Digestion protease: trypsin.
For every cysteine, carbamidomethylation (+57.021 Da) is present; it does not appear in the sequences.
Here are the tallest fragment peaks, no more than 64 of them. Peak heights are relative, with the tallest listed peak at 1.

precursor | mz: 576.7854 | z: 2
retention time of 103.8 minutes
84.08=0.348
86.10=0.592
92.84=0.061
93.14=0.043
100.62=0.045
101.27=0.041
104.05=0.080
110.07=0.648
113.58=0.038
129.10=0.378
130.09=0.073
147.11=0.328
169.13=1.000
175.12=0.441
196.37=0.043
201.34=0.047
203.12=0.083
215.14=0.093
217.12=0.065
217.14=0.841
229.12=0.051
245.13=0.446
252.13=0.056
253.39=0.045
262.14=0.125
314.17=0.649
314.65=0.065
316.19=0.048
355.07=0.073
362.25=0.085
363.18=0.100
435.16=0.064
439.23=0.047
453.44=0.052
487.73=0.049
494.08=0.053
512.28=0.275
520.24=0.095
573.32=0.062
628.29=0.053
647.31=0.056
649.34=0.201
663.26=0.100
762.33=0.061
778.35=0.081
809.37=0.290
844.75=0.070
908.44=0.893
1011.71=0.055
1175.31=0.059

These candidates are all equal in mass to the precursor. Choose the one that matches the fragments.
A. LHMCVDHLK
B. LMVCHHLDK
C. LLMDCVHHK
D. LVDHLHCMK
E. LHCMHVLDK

Best fit: B
The number of matched b and y ions is 3 for A, 9 for B, 2 for C, 2 for D and 4 for E.

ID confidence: 0.99
Fragment matches: 84.08: imm. K-NH3; 86.10: imm. L/I; 104.05: imm. M; 110.07: imm. H; 129.10: y1-H2O+; 130.09: y1-NH3+; 147.11: y1+; 217.14: a2+; 229.12: int(LD); 245.13: b2+; 262.14: y2+; 435.16: int(CHH); 512.28: y4+; 520.24: y8++; 649.34: y5+; 778.35: b6+; 809.37: y6+; 908.44: y7+